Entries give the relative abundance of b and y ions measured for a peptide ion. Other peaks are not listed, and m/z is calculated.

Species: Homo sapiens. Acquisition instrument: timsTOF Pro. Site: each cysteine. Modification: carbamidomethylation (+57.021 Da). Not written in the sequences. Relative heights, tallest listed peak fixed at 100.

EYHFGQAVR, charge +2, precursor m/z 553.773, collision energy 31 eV
<peaks>
ion 345.22: 68 <y3>
ion 473.28: 62 <y4>
ion 530.30: 48 <y5>
ion 577.24: 77 <b4>
ion 677.37: 100 <y6>
ion 762.32: 40 <b6>
ion 814.43: 76 <y7>
</peaks>

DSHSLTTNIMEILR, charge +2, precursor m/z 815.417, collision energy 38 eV
<peaks>
ion 288.20: 40 <y2>
ion 340.13: 93 <b3>
ion 401.29: 26 <y3>
ion 427.16: 88 <b4>
ion 530.33: 43 <y4>
ion 540.24: 100 <b5>
ion 641.29: 64 <b6>
ion 661.37: 51 <y5>
ion 742.34: 30 <b7>
ion 774.45: 31 <y6>
ion 856.38: 61 <b8>
ion 888.50: 82 <y7>
ion 969.46: 32 <b9>
ion 989.54: 91 <y8>
ion 1090.59: 62 <y9>
ion 1203.68: 39 <y10>
ion 1290.71: 53 <y11>
ion 1342.63: 49 <b12>
ion 1455.71: 38 <b13>
</peaks>

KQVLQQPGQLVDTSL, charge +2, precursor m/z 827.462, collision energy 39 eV
<peaks>
ion 356.23: 63 <b3>
ion 597.37: 39 <b5>
ion 647.36: 58 <y6>
ion 725.43: 79 <b6>
ion 822.48: 24 <b7>
ion 929.49: 53 <y9>
ion 1007.56: 51 <b9>
ion 1120.65: 100 <b10>
ion 1219.72: 34 <b11>
ion 1298.70: 45 <y12>
ion 1334.74: 24 <b12>
</peaks>

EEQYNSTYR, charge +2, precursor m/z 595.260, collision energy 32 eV
<peaks>
ion 387.15: 100 <b3>
ion 439.23: 44 <y3>
ion 526.26: 62 <y4>
ion 640.30: 92 <y5>
ion 803.37: 87 <y6>
ion 931.43: 17 <y7>
</peaks>

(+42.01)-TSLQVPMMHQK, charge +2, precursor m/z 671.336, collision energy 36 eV
<peaks>
ion 231.10: 100 <b2>
ion 472.24: 32 <b4>
ion 571.31: 6 <b5>
ion 668.36: 43 <b6>
ion 674.31: 49 <y5>
ion 771.36: 25 <y6>
ion 870.43: 71 <y7>
ion 998.49: 39 <y8>
ion 1111.58: 55 <y9>
</peaks>

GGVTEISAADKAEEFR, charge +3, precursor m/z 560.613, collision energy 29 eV
<peaks>
ion 315.17: 45 <b4>
ion 322.19: 33 <y2>
ion 390.21: 41 <y6 2+>
ion 444.21: 25 <b5>
ion 451.23: 34 <y3>
ion 483.24: 44 <y8 2+>
ion 515.26: 55 <b11 2+>
ion 557.29: 26 <b6>
ion 562.27: 54 <y10 2+>
ion 580.27: 48 <y4>
ion 618.81: 49 <y11 2+>
ion 651.31: 52 <y5>
ion 683.34: 59 <y12 2+>
ion 733.86: 100 <y13 2+>
ion 753.36: 41 <b15 2+>
ion 779.40: 54 <y6>
ion 783.39: 48 <y14 2+>
ion 786.40: 32 <b9>
ion 894.43: 29 <y7>
ion 965.47: 33 <y8>
ion 1036.51: 32 <y9>
ion 1123.54: 80 <y10>
</peaks>

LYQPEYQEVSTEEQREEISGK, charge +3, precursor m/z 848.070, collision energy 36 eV
<peaks>
ion 277.15: 25 <b2>
ion 291.17: 26 <y3>
ion 405.21: 62 <b3>
ion 502.27: 29 <b4>
ion 533.29: 30 <y5>
ion 696.83: 48 <y12 2+>
ion 746.37: 41 <y13 2+>
ion 794.37: 18 <b6>
ion 810.89: 34 <y14 2+>
ion 818.44: 56 <y7>
ion 874.92: 40 <y15 2+>
ion 946.50: 29 <y8>
ion 956.45: 32 <y16 2+>
ion 1020.97: 24 <y17 2+>
ion 1051.47: 17 <b8>
ion 1069.50: 100 <y18 2+>
ion 1069.98: 18 <b17 2+>
ion 1075.54: 36 <y9>
ion 1133.53: 20 <y19 2+>
ion 1215.06: 25 <y20 2+>
ion 1237.57: 39 <b10>
ion 1305.63: 21 <y11>
ion 1392.66: 28 <y12>
</peaks>